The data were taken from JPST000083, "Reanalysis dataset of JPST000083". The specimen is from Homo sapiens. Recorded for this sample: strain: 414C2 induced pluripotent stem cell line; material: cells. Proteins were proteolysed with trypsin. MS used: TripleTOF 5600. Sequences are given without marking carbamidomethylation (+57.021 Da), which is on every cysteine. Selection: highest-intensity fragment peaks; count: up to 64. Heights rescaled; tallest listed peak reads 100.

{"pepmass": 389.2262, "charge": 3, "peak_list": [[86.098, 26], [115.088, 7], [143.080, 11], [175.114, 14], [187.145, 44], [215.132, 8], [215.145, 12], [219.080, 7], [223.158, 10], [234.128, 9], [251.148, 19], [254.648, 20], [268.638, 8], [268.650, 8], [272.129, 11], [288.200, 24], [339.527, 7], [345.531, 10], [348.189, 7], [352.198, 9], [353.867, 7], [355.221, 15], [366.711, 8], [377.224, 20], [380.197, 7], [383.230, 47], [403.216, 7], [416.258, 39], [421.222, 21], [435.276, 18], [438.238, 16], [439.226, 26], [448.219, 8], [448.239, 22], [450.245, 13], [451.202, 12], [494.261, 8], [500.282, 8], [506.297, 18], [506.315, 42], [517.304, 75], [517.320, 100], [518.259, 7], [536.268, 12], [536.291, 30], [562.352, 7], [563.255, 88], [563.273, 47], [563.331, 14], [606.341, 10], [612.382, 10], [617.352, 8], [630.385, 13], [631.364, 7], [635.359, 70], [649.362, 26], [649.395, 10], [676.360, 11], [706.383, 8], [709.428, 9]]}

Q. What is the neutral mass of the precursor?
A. The expression (m/z − 1.00728) × 3 evaluates to 1164.657 Da.

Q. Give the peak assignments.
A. 517.304 is y4, 416.258 is y3, 649.362 is b6, 439.226 is b4, 288.200 is y2, 251.148 is b2, 355.221 is y6-H2O++, 630.385 is y5, 612.382 is y5-H2O, 709.428 is y6-H2O, 352.198 is b3, 500.282 is y4-NH3

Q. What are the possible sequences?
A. LHTSPLTQIR
Conf.: 99%
Next best: n/a

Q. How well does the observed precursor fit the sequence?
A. The error is -4.1 ppm, given a calculated m/z of 389.2278.

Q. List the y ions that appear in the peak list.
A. y2, y3, y4 and y5.

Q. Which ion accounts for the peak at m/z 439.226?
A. Ion: b4. m/z: 439.226. Corresponds to the first 4 residues (LHTS), charge 1+.